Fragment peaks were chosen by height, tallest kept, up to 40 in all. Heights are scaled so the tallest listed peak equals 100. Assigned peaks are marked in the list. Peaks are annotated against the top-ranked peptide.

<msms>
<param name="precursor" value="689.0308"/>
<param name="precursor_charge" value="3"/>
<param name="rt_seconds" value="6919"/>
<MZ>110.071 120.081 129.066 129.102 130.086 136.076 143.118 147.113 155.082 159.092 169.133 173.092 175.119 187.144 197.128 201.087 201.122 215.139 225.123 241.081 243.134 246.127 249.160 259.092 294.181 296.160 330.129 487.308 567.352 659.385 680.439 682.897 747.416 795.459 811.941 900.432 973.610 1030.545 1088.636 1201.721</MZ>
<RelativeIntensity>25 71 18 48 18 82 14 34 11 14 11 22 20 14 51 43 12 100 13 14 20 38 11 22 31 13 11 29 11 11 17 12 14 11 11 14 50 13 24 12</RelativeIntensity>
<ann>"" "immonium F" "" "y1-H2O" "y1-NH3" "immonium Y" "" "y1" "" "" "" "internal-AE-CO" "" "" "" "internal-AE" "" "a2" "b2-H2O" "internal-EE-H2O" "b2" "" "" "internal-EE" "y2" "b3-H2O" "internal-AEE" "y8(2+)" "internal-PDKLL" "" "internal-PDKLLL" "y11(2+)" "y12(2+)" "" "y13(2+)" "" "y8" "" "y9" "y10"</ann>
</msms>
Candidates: {"EIAEEEYLDPDKLLLFK": 0.99}
Molecular formula: C96H149N19O31
Calculated mass: 2064.0667 Da
Mass error: +1.9 ppm
Matched intensity: 71%
Bond coverage: 9 of 16
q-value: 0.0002
Organism: Tenebrio molitor
Measured neutral mass: 2064.071 Da

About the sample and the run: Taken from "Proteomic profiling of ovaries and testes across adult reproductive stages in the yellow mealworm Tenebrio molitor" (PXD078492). The material is from Tenebrio molitor. Experimental condition: material: ovary; time: 1 days post-eclosion. Digestion protease: trypsin. Tandem mass spectra were obtained on Q Exactive HF by means of HCD fragmentation.